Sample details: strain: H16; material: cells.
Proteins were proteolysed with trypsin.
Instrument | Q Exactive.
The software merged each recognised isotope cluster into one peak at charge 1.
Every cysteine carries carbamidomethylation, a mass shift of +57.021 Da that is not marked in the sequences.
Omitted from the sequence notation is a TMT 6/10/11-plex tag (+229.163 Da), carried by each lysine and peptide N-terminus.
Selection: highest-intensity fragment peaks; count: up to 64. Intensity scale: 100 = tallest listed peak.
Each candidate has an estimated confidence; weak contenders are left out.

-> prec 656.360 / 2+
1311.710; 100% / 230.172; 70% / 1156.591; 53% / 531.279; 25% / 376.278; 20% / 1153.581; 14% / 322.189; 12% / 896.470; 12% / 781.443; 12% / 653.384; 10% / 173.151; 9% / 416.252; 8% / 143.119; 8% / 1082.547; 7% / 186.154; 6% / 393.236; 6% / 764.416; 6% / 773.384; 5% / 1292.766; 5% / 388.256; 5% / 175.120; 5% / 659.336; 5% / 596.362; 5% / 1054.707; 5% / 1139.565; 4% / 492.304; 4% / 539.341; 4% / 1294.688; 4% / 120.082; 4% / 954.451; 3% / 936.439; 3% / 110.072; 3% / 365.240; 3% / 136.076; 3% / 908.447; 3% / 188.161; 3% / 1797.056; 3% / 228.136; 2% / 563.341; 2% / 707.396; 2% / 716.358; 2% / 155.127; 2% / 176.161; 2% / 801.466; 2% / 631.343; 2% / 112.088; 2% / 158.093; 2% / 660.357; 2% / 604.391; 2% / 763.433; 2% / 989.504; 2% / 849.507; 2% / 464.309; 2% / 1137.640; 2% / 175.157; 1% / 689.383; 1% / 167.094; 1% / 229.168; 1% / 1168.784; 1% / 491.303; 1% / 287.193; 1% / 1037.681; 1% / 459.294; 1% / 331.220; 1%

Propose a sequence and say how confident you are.
WDQGGYK - 0.99

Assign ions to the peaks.
136.076 -> Y immonium, 230.172 -> whole tag, 376.278 -> y1, 388.256 -> a1, 416.252 -> b1, 531.279 -> b2, 539.341 -> y2, 596.362 -> y3, 631.343 -> a3, 653.384 -> y4, 659.336 -> b3, 716.358 -> b4, 764.416 -> y5-NH3, 773.384 -> b5, 781.443 -> y5, 896.470 -> y6, 908.447 -> a6, 936.439 -> b6, 1311.710 -> precursor

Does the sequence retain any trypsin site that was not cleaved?
No missed cleavages.

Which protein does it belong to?
Hypothetical membrane associated protein (H16_A2513, Q0K8S0), residues 108 to 114.

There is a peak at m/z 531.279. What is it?
m/z 531.279 is due to b2, that is, the first 2 residues (WD), charge 1+.